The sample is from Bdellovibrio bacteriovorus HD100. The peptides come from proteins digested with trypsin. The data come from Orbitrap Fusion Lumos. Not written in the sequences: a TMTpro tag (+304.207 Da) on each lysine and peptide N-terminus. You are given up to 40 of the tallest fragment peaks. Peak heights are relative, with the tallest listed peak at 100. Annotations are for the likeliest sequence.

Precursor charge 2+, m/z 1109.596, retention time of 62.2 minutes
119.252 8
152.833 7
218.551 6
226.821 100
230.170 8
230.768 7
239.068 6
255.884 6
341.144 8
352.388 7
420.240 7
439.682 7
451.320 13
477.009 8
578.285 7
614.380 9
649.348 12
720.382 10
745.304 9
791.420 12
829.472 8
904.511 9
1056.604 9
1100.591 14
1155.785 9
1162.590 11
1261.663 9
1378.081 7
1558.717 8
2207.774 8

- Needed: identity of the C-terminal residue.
  K, lysine.

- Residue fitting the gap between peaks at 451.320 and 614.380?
  The gap amounts to 163.060; the matching residue is tyrosine (Y) at residue mass 163.063.

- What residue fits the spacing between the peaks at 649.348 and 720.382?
  A residue mass of 71.037, that of alanine (A), matches the observed gap of 71.034.

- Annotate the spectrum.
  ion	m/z
b1	420.240
y1	451.320
y2	614.380
b3	649.348
b4	720.382
b5	791.420
y4	829.472
b6	904.511
y6	1056.604
p-H2O++	1100.591
b8	1162.590
b9	1261.663

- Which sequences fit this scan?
  DQTAALEEVQSQYK 0.99

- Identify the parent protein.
  Bdellovibrio beta-sandwich domain-containing protein (Bd1859, Q6MLZ4), residues 448 to 461.

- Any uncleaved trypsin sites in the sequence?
  Missed sites: 0.

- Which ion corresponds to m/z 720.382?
  Peak at m/z 720.382, assigned b4: the first 4 residues (DQTA), charge 1+.